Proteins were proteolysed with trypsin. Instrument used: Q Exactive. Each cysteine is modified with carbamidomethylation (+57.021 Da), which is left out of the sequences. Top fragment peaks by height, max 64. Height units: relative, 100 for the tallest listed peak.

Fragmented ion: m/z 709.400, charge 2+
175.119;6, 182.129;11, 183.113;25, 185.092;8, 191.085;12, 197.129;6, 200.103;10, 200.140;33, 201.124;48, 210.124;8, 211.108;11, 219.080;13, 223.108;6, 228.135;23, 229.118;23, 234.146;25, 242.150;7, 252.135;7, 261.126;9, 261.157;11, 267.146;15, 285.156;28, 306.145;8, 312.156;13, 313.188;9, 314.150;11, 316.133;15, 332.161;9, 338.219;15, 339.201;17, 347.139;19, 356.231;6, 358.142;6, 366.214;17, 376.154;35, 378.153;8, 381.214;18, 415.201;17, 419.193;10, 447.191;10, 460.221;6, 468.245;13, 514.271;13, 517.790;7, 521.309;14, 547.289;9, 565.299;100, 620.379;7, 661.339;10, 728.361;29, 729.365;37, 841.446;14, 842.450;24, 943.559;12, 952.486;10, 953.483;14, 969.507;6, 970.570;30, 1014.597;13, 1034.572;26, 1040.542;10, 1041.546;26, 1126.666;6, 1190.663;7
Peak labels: [(200.14, "a2"), (210.12, "b2-H2O"), (211.11, "b2-NH3"), (228.14, "b2"), (261.16, "y2"), (267.15, "b3-H2O"), (285.16, "b3"), (316.13, "int(PAM(+15.99))"), (356.23, "y3-H2O"), (366.21, "b4-H2O"), (415.20, "int(VPAM(+15.99))"), (514.27, "int(PAM(+15.99)VV)"), (517.79, "y9 2+"), (521.31, "y4"), (620.38, "y5"), (661.34, "int(PAM(+15.99)VVF)"), (970.57, "y9-CH4SO"), (1034.57, "y9"), (1126.67, "y11-CH4SO"), (1190.66, "y11")]
Top hit: QVGVPAM(+15.99)VVFLNK (prob. 99%)
Modified residues: oxidation on M7
Molecular formula: C65H108N16O17S
Monoisotopic mass: 1416.7799 Da
Explained intensity: 30%
Bonds covered: 6 of 12
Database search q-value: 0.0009
Observed mass: 1416.785 Da
Order not shown by the fragments: Q1-V2, P5-V8, F10-L11, N12-K13